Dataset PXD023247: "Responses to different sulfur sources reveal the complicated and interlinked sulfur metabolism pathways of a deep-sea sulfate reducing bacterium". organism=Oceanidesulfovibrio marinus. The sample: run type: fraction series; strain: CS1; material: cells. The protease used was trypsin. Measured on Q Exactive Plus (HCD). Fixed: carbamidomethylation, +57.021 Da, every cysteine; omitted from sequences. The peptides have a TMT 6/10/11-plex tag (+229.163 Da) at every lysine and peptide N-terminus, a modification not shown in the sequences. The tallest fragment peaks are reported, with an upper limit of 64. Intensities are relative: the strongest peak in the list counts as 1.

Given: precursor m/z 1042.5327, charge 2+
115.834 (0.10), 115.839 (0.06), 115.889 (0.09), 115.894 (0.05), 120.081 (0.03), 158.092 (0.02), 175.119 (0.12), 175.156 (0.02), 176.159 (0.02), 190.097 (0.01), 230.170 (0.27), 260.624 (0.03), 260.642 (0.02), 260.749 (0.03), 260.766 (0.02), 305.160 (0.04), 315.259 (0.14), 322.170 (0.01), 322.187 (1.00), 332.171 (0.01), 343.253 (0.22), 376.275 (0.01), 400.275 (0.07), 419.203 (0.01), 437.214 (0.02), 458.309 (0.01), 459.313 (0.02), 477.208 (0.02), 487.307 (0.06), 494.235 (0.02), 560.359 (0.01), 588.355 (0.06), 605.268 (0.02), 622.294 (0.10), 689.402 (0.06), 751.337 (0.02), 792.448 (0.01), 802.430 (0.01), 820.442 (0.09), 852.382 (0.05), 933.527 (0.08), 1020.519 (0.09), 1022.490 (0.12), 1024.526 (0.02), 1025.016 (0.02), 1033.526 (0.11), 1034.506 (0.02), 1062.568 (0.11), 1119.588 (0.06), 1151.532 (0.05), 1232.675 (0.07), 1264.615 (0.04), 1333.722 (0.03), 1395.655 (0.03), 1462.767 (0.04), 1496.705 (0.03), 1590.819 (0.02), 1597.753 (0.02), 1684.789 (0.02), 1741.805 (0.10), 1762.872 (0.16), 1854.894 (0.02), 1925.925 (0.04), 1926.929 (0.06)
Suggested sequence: IGSTTMLEGITEQGDFR, very strong, 99%
Calculated mass: 2083.0459 Da; Mass error: +2.4 ppm; Intensity explained: 83%; Protein match: Chaperone protein ClpB (clpB, A0ABX6NDD3); Measured neutral mass: 2083.051 Da; Order taken from the database: none
What each peak is: 175.119 y1 +R, 322.187 y2 +F, 437.214 y3 +D, 494.235 y4 +G, 622.294 y5 +Q, 751.337 y6 +E, 852.382 y7 +T, 1022.490 y9 +GI, 1151.532 y10 +E, 1264.615 y11 +L, 1395.655 y12 +M, 1496.705 y13 +T, 1597.753 y14 +T, 1684.789 y15 +S, 1741.805 y16 +G, 343.253 b1 +I, 400.275 b2 +G, 487.307 b3 +S, 588.355 b4 +T, 689.402 b5 +T, 820.442 b6 +M, 933.527 b7 +L, 1062.568 b8 +E, 1119.588 b9 +G, 1232.675 b10 +I, 1333.722 b11 +T, 1462.767 b12 +E, 1590.819 b13 +Q, 1762.872 b15 +GD, 158.092 y1-NH3, 305.160 y2-NH3, 419.203 y3-H2O, 477.208 y4-NH3, 605.268 y5-NH3, 802.430 b6-H2O, 315.259 a1, 459.313 a3, 560.359 a4, 792.448 a6, 1033.526 precursor-H2O²⁺, 120.081 F immonium, 230.170 intact tag